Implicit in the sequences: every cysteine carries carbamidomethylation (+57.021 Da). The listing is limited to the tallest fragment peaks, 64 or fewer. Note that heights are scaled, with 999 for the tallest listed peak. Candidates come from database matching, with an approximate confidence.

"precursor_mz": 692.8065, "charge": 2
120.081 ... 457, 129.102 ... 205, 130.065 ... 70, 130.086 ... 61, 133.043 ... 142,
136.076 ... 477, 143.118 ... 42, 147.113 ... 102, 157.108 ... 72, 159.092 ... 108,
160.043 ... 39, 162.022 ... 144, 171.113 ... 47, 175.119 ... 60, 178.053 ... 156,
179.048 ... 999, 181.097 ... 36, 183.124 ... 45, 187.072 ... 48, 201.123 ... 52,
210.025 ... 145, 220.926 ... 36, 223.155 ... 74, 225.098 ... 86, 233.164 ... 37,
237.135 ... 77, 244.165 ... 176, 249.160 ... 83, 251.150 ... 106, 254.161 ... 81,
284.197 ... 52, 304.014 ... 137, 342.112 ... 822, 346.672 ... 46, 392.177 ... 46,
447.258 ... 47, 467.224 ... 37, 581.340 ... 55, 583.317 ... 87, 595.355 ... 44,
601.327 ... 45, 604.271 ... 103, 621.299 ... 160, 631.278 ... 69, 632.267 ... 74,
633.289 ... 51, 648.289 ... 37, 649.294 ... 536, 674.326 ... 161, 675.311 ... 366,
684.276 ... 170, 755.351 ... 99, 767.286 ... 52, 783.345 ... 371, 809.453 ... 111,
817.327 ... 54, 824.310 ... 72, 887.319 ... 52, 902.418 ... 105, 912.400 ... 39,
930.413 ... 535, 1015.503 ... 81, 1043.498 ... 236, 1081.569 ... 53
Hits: {"HISEGCVFIYC": 0.99}
Elemental formula: C61H89N15O18S2
Theoretical neutral mass: 1383.5951 Da
Error: +2.4 ppm
Share of listed intensity explained: 53%
Cleavages seen: 7 of 10
Source protein: Thioredoxin domain-containing protein 17 (TXNDC17, Q9BRA2)
Residues: 59-69
Organism: Homo sapiens
Residues the ladder does not order: H1-I2, S3-E4, G5-C6
Matched peaks: 179.05 (y1) | 342.11 (y2) | 251.15 (b2) | 467.22 (b4) | 684.28 (b6) | 783.35 (b7) | 392.18 (b7 2+) | 930.41 (b8) | 1043.50 (b9) | 912.40 (b8-H2O) | 223.16 (a2) | 755.35 (a7) | 902.42 (a8) | 1015.50 (a9) | 187.07 (int. EG) | 201.12 (int. IS) | 120.08 (F immonium) | 133.04 (C(cam) immonium) | 136.08 (Y immonium)

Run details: The sample was obtained from Homo sapiens. The sample: material: oocyte (single cell); time: germinal vesicle stage; treatment: none (immature). The peptides result from digestion with trypsin. Instrument used: Q Exactive HF. Fragmentation used: HCD.